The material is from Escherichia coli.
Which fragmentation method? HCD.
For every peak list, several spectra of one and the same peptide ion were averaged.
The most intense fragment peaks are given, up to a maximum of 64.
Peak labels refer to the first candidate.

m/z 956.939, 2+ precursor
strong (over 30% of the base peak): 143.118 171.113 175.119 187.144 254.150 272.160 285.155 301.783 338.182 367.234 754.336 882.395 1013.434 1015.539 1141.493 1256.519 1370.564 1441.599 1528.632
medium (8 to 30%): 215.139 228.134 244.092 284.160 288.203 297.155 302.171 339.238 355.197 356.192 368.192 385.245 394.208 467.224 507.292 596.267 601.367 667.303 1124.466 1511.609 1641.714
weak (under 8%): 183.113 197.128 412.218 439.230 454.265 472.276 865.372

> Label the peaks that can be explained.
175.119 → y1+ +R
338.182 → y2+ +Y
467.224 → y3+ +E
596.267 → y4+ +E
667.303 → y5+ +A
754.336 → y6+ +S
882.395 → y7+ +Q
1013.434 → y8+ +M
1141.493 → y9+ +Q
1256.519 → y10+ +D
1370.564 → y11+ +N
1441.599 → y12+ +A
1528.632 → y13+ +S
1641.714 → y14+ +L
171.113 → b2+ +AV
272.160 → b3+ +T
385.245 → b4+ +L
472.276 → b5+ +S
865.372 → y7-NH3+
1124.466 → y9-NH3+
1511.609 → y13-NH3+
254.150 → b3-H2O+
367.234 → b4-H2O+
454.265 → b5-H2O+
143.118 → a2+
187.144 → internal TL-CO
197.128 → internal TL-H2O
215.139 → internal TL
244.092 → internal DQ
284.160 → internal TLS-H2O
302.171 → internal TLS

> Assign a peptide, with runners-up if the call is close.
AVTLSANDQMQSAEEYR (almost certain)

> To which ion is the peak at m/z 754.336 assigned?
m/z 754.336: y6+, the last 6 residues (SAEEYR), charge 1+.

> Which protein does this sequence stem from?
Multidrug resistance protein MdtB (mdtB, P76398), residues 235 to 251.

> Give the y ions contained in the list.
y1, y2, y3, y4, y5, y6, y7, y8, y9, y10, y11, y12, y13 and y14.